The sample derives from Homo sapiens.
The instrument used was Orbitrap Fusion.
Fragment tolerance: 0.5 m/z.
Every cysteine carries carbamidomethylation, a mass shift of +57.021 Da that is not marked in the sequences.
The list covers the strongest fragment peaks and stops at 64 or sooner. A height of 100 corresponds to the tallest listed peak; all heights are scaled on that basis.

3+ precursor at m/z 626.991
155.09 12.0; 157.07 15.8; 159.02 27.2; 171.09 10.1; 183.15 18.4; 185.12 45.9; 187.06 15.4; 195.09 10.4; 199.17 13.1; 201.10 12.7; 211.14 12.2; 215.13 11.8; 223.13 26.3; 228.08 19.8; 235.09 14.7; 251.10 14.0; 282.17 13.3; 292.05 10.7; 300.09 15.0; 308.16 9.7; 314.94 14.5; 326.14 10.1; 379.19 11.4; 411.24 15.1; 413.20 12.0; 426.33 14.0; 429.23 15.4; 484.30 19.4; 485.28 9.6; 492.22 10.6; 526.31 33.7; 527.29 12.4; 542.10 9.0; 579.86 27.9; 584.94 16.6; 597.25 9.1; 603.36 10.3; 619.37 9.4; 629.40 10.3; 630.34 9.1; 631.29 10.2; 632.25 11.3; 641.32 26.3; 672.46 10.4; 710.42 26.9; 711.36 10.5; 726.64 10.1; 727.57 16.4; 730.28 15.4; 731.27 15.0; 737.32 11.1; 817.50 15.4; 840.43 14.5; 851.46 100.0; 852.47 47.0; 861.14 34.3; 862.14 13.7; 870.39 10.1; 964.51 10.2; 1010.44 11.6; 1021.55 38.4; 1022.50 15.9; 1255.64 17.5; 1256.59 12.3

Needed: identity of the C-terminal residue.
R = arginine.

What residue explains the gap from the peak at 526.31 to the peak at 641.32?
The spacing comes out at 115.01. That corresponds to aspartate (D), residue mass 115.03.

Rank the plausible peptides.
GTSYQSPHGIPIDLLDR(+10.01)
Confidence in the match: 99%

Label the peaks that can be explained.
b2+ 159.02
y1+ 185.12
b3-H2O+ 228.08
y2+ 300.09
y3+ 413.20
y7++ 426.33
y4+ 526.31
y4+ iso1 527.29
y10++ 579.86
y5+ 641.32
y14++ 817.50
y7+ 851.46
y7+ iso1 852.47
y15++ 861.14
y8+ 964.51
b10-H2O+ 1010.44
y9+ 1021.55
y9+ iso1 1022.50
y11+ 1255.64
y11+ iso1 1256.59

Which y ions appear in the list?
y1, y2, y3, y4, y5, y7, y8, y9, y10, y11, y14 and y15.